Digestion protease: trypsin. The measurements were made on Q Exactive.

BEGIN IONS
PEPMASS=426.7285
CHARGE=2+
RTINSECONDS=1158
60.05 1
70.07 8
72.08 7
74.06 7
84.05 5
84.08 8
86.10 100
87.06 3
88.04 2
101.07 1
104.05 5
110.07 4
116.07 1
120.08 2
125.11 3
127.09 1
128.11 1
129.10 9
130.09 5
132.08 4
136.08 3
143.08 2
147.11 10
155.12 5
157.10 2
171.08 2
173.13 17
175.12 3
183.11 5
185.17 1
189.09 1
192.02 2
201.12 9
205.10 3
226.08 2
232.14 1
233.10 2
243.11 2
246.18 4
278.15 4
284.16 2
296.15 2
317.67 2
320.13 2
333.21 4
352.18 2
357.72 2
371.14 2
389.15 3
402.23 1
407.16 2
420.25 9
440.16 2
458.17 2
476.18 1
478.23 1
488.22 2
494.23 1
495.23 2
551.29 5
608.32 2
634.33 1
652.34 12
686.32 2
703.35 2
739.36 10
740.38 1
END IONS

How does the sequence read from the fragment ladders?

For the precursor at m/z 426.7285 in charge state 2+, the neutral mass is 851.442 Da.

y ladder as read from the C-terminus, with water plus a proton (19.018) as the base:
y1 147.11: +128.09 = K
y2 246.18: +99.07 = V
y3 333.21: +87.03 = S
y4 420.25: +87.04 = S
y5 551.29: +131.04 = M
y6 652.34: +101.05 = T
y7 739.36: +87.02 = S
From the end of the y ladder to the whole peptide (MH+): 113.09 = L/I

Record: peptide LSTMSSVK, matched; mass 851.442 Da, calculated. Note that the steps do not separate L from I.

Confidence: almost certain, 99%
Ions assigned: imm(S) (60.05); imm(V) (72.08); imm(T) (74.06); imm(K-NH3) (84.08); imm(L/I) (86.10); imm(M) (104.05); y1-H2O (129.10); y1-NH3 (130.09); y1 (147.11); int. ST-H2O (171.08); a2 (173.13); b2-H2O (183.11); int. ST (189.09); b2 (201.12); int. TM-CO (205.10); int. TM (233.10); y2 (246.18); b3-H2O (284.16); y6-H2O 2+ (317.67); int. STM (320.13); y3 (333.21); y4-H2O (402.23); int. STMS (407.16); y4 (420.25); y5 (551.29); y6-H2O (634.33); y6 (652.34); y7 (739.36)